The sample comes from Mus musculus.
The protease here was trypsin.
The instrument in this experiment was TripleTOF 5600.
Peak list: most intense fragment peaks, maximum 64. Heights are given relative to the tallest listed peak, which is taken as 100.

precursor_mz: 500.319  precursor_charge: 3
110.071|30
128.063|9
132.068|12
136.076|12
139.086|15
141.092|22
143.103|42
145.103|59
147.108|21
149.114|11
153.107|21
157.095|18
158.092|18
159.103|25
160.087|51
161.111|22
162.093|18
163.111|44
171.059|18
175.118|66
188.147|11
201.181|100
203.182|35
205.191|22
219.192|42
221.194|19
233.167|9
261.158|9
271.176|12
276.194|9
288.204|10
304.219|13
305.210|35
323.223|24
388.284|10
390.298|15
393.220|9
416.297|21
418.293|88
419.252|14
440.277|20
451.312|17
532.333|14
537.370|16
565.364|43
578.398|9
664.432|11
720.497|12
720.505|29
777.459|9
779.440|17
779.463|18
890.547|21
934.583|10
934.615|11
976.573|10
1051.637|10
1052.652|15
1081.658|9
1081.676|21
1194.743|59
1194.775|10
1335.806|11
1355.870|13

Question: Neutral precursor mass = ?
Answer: First m/z − 1.00728, then × 3: 1497.935 Da.

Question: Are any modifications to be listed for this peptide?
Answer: Yes, this peptide has an iTRAQ 8-plex tag on the N-terminus and an iTRAQ 8-plex tag on K5.

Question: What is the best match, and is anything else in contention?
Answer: [+304.2054]-LFVDK[+304.2054]IR
ID confidence: very high, 99%

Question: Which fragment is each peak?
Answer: 175.118 is y1, 288.204 is y2, 720.505 is y3, 934.583 is y5, 1081.676 is y6, 418.293 is b1, 565.364 is b2, 664.432 is b3, 779.463 is b4, 158.092 is y1-NH3, 271.176 is y2-NH3, 532.333 is y6-H2O^2, 1194.743 is b5-NH3, 390.298 is a1, 537.370 is a2, 305.210 is tag ion

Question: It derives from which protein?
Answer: ATP synthase peripheral stalk subunit F6, mitochondrial (Atp5pf, P97450), residues 42 to 48 (other genes whose proteins hold it: 1).

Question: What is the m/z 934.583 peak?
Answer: The signal at m/z 934.583 is annotated y5: the last 5 residues (VDKIR), charge 1+.

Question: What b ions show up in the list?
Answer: b1, b2, b3 and b4.